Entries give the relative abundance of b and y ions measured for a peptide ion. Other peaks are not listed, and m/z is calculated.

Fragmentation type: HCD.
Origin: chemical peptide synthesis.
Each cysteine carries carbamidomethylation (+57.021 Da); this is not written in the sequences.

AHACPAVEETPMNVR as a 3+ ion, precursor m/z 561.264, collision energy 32
picco 175.12 int. 1000 [y1],
picco 209.10 int. 1048 [b2],
picco 274.19 int. 475 [y2],
picco 280.14 int. 745 [b3],
picco 304.63 int. 821 [b6 2+],
picco 308.67 int. 4511 [y5 2+],
picco 354.17 int. 892 [b7 2+],
picco 359.19 int. 719 [y6 2+],
picco 388.23 int. 865 [y3],
picco 418.69 int. 343 [b8 2+],
picco 519.27 int. 1725 [y4],
picco 537.22 int. 525 [b5],
picco 608.26 int. 3474 [b6],
picco 616.32 int. 9999 [y5],
picco 707.33 int. 2602 [b7],
picco 717.37 int. 2610 [y6],
picco 737.34 int. 1426 [y13 2+],
picco 836.37 int. 1438 [b8],
picco 846.41 int. 2126 [y7],
picco 965.41 int. 1225 [b9],
picco 975.46 int. 1409 [y8],
picco 1066.46 int. 212 [b10]

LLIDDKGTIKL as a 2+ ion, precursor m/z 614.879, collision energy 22
picco 132.10 int. 2403 [y1],
picco 227.18 int. 7543 [b2],
picco 260.20 int. 2661 [y2],
picco 340.26 int. 980 [b3],
picco 455.29 int. 867 [b4],
picco 501.80 int. 9999 [y9 2+],
picco 531.35 int. 1195 [y5],
picco 549.33 int. 4777 [b10 2+],
picco 558.34 int. 8554 [y10 2+],
picco 570.31 int. 1618 [b5],
picco 659.45 int. 1857 [y6],
picco 698.41 int. 738 [b6],
picco 774.47 int. 1427 [y7],
picco 889.50 int. 4416 [y8],
picco 969.56 int. 4162 [b9],
picco 1002.58 int. 9784 [y9]

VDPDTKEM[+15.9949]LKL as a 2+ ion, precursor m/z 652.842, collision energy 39
picco 132.10 int. 1223 [y1],
picco 215.10 int. 6635 [b2],
picco 260.20 int. 9999 [y2],
picco 373.28 int. 1379 [y3],
picco 389.23 int. 1481 [y6 2+],
picco 439.75 int. 3147 [y7 2+],
picco 497.27 int. 1647 [y8 2+],
picco 520.32 int. 2500 [y4],
picco 545.79 int. 8583 [y9 2+],
picco 603.31 int. 394 [y10 2+],
picco 649.36 int. 3322 [y5],
picco 777.45 int. 2223 [y6],
picco 785.37 int. 641 [b7],
picco 878.50 int. 4592 [y7],
picco 993.53 int. 3911 [y8],
picco 1090.58 int. 2278 [y9]

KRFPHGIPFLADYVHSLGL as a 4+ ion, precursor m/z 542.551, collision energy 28
picco 132.10 int. 5502 [y1],
picco 189.12 int. 2179 [y2],
picco 394.72 int. 535 [y7 2+],
picco 398.57 int. 254 [b10 3+],
picco 418.75 int. 3171 [b7 2+],
picco 422.25 int. 449 [b11 3+],
picco 452.23 int. 541 [y8 2+],
picco 467.27 int. 826 [b8 2+],
picco 487.75 int. 274 [y9 2+],
picco 526.30 int. 1031 [y5],
picco 540.81 int. 9999 [b9 2+],
picco 593.65 int. 773 [b15 3+],
picco 597.35 int. 7997 [b10 2+],
picco 622.67 int. 1616 [b16 3+],
picco 625.37 int. 1334 [y6],
picco 632.87 int. 1339 [b11 2+],
picco 660.36 int. 779 [b17 3+],
picco 679.37 int. 3549 [b18 3+],
picco 680.37 int. 671 [y18 3+],
picco 690.38 int. 2866 [b12 2+],
picco 788.43 int. 1146 [y7],
picco 821.45 int. 677 [b14 2+],
picco 836.49 int. 1024 [b7],
picco 903.46 int. 2595 [y8],
picco 974.49 int. 1561 [y9]

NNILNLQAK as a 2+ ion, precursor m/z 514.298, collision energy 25
picco 147.11 int. 444 [y1],
picco 218.15 int. 827 [y2],
picco 229.09 int. 7641 [b2],
picco 342.18 int. 4116 [b3],
picco 343.71 int. 67 [y6 2+],
picco 346.21 int. 715 [y3],
picco 400.26 int. 252 [y7 2+],
picco 455.26 int. 334 [b4],
picco 457.28 int. 221 [y8 2+],
picco 459.29 int. 1012 [y4],
picco 569.30 int. 109 [b5],
picco 573.34 int. 4150 [y5],
picco 682.39 int. 144 [b6],
picco 686.42 int. 9999 [y6],
picco 799.50 int. 3896 [y7],
picco 810.45 int. 26 [b7],
picco 881.48 int. 51 [b8],
picco 913.55 int. 183 [y8]

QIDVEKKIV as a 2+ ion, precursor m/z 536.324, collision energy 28
picco 118.09 int. 1800 [y1],
picco 231.17 int. 3913 [y2],
picco 242.15 int. 3706 [b2],
picco 358.24 int. 1019 [y6 2+],
picco 359.27 int. 2090 [y3],
picco 415.75 int. 2761 [y7 2+],
picco 477.78 int. 5180 [b8 2+],
picco 487.36 int. 2376 [y4],
picco 585.29 int. 3283 [b5],
picco 616.40 int. 2761 [y5],
picco 715.47 int. 1648 [y6],
picco 830.50 int. 9999 [y7],
picco 943.58 int. 1448 [y8]

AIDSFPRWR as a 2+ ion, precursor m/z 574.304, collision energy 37
picco 175.12 int. 2274 [y1],
picco 185.13 int. 2058 [b2],
picco 300.16 int. 1089 [b3],
picco 307.68 int. 1286 [y4 2+],
picco 361.20 int. 685 [y2],
picco 381.21 int. 874 [y5 2+],
picco 387.19 int. 454 [b4],
picco 424.73 int. 9999 [y6 2+],
picco 482.24 int. 884 [y7 2+],
picco 487.25 int. 51 [b8 2+],
picco 517.30 int. 72 [y3],
picco 538.79 int. 716 [y8 2+],
picco 614.35 int. 1335 [y4],
picco 787.41 int. 624 [b7],
picco 848.45 int. 595 [y6],
picco 963.48 int. 970 [y7],
picco 973.49 int. 143 [b8]

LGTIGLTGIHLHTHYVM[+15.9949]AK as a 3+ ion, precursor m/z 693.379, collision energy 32
picco 147.11 int. 819 [y1],
picco 171.11 int. 1597 [b2],
picco 218.15 int. 406 [y2],
picco 272.16 int. 3767 [b3],
picco 365.19 int. 1162 [y3],
picco 385.24 int. 278 [b4],
picco 442.27 int. 542 [b5],
picco 464.25 int. 528 [y4],
picco 501.74 int. 194 [y8 2+],
picco 558.29 int. 564 [y9 2+],
picco 626.82 int. 953 [y10 2+],
picco 627.32 int. 1611 [y5],
picco 683.36 int. 358 [y11 2+],
picco 711.87 int. 1454 [y12 2+],
picco 762.39 int. 3222 [y13 2+],
picco 764.38 int. 511 [y6],
picco 818.94 int. 1704 [y14 2+],
picco 847.45 int. 9999 [y15 2+],
picco 865.42 int. 649 [y7],
picco 903.99 int. 1615 [y16 2+],
picco 954.51 int. 490 [y17 2+],
picco 983.02 int. 1138 [y18 2+],
picco 1002.48 int. 930 [y8],
picco 1115.57 int. 608 [y9],
picco 1252.63 int. 695 [y10]

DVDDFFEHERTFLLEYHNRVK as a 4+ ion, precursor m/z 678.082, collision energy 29
picco 147.11 int. 3745 [y1],
picco 215.10 int. 3037 [b2],
picco 246.18 int. 331 [y2],
picco 327.20 int. 694 [y5 2+],
picco 330.13 int. 561 [b3],
picco 408.73 int. 1041 [y6 2+],
picco 445.16 int. 558 [b4],
picco 473.25 int. 377 [y7 2+],
picco 516.33 int. 638 [y4],
picco 614.66 int. 887 [y14 3+],
picco 653.38 int. 744 [y5],
picco 657.68 int. 832 [y15 3+],
picco 706.70 int. 1615 [y16 3+],
picco 755.72 int. 2780 [y17 3+],
picco 794.07 int. 1866 [y18 3+],
picco 816.45 int. 651 [y6],
picco 832.41 int. 9999 [y19 3+],
picco 945.49 int. 666 [y7],
picco 986.01 int. 666 [y15 2+]

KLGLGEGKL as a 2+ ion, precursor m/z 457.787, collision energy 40
picco 132.10 int. 3654 [y1],
picco 242.19 int. 2965 [b2],
picco 260.20 int. 6514 [y2],
picco 299.21 int. 2159 [b3],
picco 317.22 int. 9132 [y3],
picco 392.24 int. 280 [b8 2+],
picco 412.29 int. 1195 [b4],
picco 446.26 int. 1594 [y4],
picco 469.31 int. 921 [b5],
picco 503.28 int. 6831 [y5],
picco 598.36 int. 2265 [b6],
picco 616.37 int. 1604 [y6],
picco 655.38 int. 4930 [b7],
picco 673.39 int. 9999 [y7],
picco 783.47 int. 1325 [b8],
picco 786.47 int. 4055 [y8]

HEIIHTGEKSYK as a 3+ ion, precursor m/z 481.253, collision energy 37
picco 147.11 int. 4082 [y1],
picco 247.14 int. 437 [b4 2+],
picco 267.11 int. 9999 [b2],
picco 310.18 int. 1666 [y2],
picco 315.67 int. 2486 [b5 2+],
picco 356.19 int. 272 [y6 2+],
picco 366.20 int. 1165 [b6 2+],
picco 380.19 int. 9247 [b3],
picco 394.71 int. 447 [b7 2+],
picco 397.21 int. 2514 [y3],
picco 406.71 int. 554 [y7 2+],
picco 459.23 int. 959 [b8 2+],
picco 475.24 int. 3652 [y8 2+],
picco 493.28 int. 7924 [b4],
picco 523.27 int. 1113 [b9 2+],
picco 525.30 int. 1321 [y4],
picco 531.78 int. 285 [y9 2+],
picco 566.79 int. 528 [b10 2+],
picco 588.32 int. 212 [y10 2+],
picco 630.34 int. 893 [b5],
picco 648.32 int. 869 [b11 2+],
picco 652.85 int. 239 [y11 2+],
picco 654.35 int. 488 [y5],
picco 711.37 int. 2820 [y6],
picco 731.38 int. 95 [b6],
picco 788.40 int. 68 [b7],
picco 812.41 int. 3420 [y7],
picco 917.45 int. 450 [b8],
picco 949.47 int. 890 [y8],
picco 1062.56 int. 119 [y9]

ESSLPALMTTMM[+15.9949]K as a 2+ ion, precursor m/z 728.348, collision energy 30
picco 147.11 int. 623 [y1],
picco 217.08 int. 452 [b2],
picco 294.15 int. 468 [y2],
picco 304.11 int. 2337 [b3],
picco 417.20 int. 164 [b4],
picco 425.19 int. 525 [y3],
picco 520.25 int. 2583 [y9 2+],
picco 526.24 int. 954 [y4],
picco 576.79 int. 194 [y10 2+],
picco 627.28 int. 1141 [y5],
picco 758.32 int. 1666 [y6],
picco 829.41 int. 215 [b8],
picco 871.41 int. 1603 [y7],
picco 942.45 int. 1230 [y8],
picco 1039.50 int. 9999 [y9],
picco 1152.58 int. 185 [y10],
picco 1239.61 int. 394 [y11]

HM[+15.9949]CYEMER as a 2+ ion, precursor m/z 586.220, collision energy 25
picco 175.12 int. 2202 [y1],
picco 285.10 int. 5732 [b2],
picco 435.20 int. 1699 [y3],
picco 445.13 int. 418 [b3],
picco 517.69 int. 4265 [y7 2+],
picco 564.24 int. 485 [y4],
picco 727.31 int. 1402 [y5],
picco 737.24 int. 1116 [b5],
picco 887.34 int. 9999 [y6],
picco 997.32 int. 1209 [b7],
picco 1034.37 int. 8188 [y7]